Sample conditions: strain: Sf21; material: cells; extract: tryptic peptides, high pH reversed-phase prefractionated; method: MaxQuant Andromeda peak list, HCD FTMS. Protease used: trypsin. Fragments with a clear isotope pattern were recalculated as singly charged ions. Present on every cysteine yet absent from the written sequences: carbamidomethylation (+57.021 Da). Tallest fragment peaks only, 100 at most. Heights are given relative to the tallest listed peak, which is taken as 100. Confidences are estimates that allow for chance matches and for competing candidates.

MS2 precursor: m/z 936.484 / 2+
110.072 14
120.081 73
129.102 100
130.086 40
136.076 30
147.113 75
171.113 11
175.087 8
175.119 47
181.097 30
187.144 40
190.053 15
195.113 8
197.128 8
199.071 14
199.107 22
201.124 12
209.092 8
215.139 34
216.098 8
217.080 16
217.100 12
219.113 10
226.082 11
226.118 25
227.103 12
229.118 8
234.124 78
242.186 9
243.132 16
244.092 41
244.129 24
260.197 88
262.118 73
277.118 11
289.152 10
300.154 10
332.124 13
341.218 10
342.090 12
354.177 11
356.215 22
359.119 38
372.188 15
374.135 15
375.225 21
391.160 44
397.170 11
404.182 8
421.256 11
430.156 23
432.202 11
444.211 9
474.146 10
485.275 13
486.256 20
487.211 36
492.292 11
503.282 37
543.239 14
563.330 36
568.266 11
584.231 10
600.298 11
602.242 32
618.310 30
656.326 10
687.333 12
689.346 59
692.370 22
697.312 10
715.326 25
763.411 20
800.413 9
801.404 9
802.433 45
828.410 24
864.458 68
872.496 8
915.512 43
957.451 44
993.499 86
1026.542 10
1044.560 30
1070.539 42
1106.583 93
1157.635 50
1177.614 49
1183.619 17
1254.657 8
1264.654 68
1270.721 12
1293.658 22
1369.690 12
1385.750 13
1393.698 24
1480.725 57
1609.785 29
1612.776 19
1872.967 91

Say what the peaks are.
y1-H2O at 129.102, y2 at 260.197, y1 at 147.113, y6 at 689.346, b13-NH3 at 1480.725, y10 at 1157.635, y7 at 802.433, b8 at 957.451, y8 at 915.512, b9 at 1070.539, y1-NH3 at 130.086, internal DQD at 359.119, y4 at 503.282, b4 at 487.211, b5 at 602.242, y9 at 1044.560, y5 at 618.310, b2-H2O at 226.118, b6 at 715.326, b2 at 244.129, b7 at 828.410, internal ADQD at 430.156, internal LLE at 356.215, y3 at 375.225, y4-NH3 at 486.256, b14 at 1612.776, b10 at 1183.619, b3 at 372.188, y12 at 1385.750, y4-H2O at 485.275, b12 at 1369.690, b2-NH3 at 227.103, y11 at 1270.721, a6 at 687.333, b3-H2O at 354.177, y5-H2O at 600.298, internal DQDD at 474.146, b6-H2O at 697.312, b5-H2O at 584.231, internal LAD at 300.154, y9-H2O at 1026.542, y2-H2O at 242.186, a7 at 800.413, b11 at 1254.657

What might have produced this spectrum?
KDQDDLLELLADQDIK (0.99)

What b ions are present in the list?
b2, b3, b4, b5, b6, b7, b8, b9, b10, b11, b12 and b14.

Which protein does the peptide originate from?
General vesicular transport factor p115 (LOC118271955, A0A9R0DN09, Spodoptera frugiperda), residues 776 to 791 (shared; other genes: 1).